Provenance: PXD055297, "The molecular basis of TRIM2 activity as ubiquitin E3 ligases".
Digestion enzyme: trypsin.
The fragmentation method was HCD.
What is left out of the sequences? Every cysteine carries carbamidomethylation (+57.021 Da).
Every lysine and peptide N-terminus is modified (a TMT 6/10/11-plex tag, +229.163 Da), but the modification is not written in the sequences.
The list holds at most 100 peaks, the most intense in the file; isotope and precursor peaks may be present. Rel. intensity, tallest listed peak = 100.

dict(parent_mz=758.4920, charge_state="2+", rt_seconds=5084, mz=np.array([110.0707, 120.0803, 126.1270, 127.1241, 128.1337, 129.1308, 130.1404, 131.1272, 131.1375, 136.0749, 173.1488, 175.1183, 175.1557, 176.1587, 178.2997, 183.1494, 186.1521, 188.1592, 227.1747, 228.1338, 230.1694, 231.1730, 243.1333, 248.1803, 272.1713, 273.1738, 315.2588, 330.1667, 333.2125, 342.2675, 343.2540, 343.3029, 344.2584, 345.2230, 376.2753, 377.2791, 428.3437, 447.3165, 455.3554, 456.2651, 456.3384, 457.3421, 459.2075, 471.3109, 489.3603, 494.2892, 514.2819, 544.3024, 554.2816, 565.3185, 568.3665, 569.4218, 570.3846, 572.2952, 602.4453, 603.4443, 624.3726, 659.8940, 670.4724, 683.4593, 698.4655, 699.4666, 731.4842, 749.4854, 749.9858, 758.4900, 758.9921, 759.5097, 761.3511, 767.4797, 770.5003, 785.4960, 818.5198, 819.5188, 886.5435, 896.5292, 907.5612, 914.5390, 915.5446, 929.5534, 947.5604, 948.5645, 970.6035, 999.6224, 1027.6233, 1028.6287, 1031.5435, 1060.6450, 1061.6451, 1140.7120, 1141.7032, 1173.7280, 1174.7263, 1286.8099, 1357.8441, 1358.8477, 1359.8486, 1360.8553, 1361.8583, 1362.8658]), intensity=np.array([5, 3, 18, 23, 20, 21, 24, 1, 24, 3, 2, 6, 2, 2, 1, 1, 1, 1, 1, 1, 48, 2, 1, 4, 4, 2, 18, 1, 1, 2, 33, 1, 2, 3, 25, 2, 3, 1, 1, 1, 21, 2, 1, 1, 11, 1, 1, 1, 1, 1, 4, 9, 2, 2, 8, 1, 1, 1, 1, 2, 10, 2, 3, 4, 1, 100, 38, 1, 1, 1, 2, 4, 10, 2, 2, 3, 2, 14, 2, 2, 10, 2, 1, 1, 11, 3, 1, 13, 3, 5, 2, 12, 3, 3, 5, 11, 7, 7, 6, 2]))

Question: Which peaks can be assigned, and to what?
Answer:
| m/z | ion |
|---|---|
| 758.4900 | prec++ |
| 230.1694 | cleaved tag |
| 758.9921 | prec++ M+1 |
| 343.2540 | b1+ |
| 376.2753 | y1+ |
| 131.1375 | reporter |
| 130.1404 | reporter |
| 127.1241 | reporter |
| 129.1308 | reporter |
| 456.3384 | b2+ |
| 128.1337 | reporter |
| 126.1270 | reporter |
| 315.2588 | a1+ |
| 914.5390 | b6+ |
| 1060.6450 | y7+ |
| 1173.7280 | y8+ |
| 1027.6233 | b7+ |
| 489.3603 | y2+ |
| 818.5198 | y5+ |
| 698.4655 | b4+ |
| 947.5604 | y6+ |
| 569.4218 | b3+ |
| 602.4453 | y3+ |
| 1140.7120 | b8+ |
| 749.4854 | prec-H2O++ |
| 785.4960 | b5+ |
| 731.4842 | y4+ |
| 1174.7263 | y8+ M+1 |
| 428.3437 | a2+ |
| 1028.6287 | b7+ M+1 |
| 896.5292 | b6-H2O+ |
| 1061.6451 | y7+ M+1 |
| 344.2584 | b1+ M+1 |
| 231.1730 | cleaved tag M+1 |
| 886.5435 | a6+ |
| 915.5446 | b6+ M+1 |
| 377.2791 | y1+ M+1 |
| 819.5188 | y5+ M+1 |
| 457.3421 | b2+ M+1 |
| 699.4666 | b4+ M+1 |
| 948.5645 | y6+ M+1 |
| 929.5534 | y6-H2O+ |
| 670.4724 | a4+ |
| 767.4797 | b5-H2O+ |
| 999.6224 | a7+ |
| 227.1747 | internal IL |
| 330.1667 | internal LES |
| 749.9858 | prec-H2O++ M+1 |
| 459.2075 | internal LESE |
| 603.4443 | y3+ M+1 |
| 243.1333 | internal LE |

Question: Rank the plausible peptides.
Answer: IILESELIK
Assignment confidence: 99%
Alternative assignments: none close

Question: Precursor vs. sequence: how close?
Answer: Theoretical m/z 758.4917; mass error +0.3 ppm.

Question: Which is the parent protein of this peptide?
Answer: tRNA (32-2'-O)-methyltransferase regulator THADA (Thada, A8C756, Mus musculus), residues 1485 to 1493.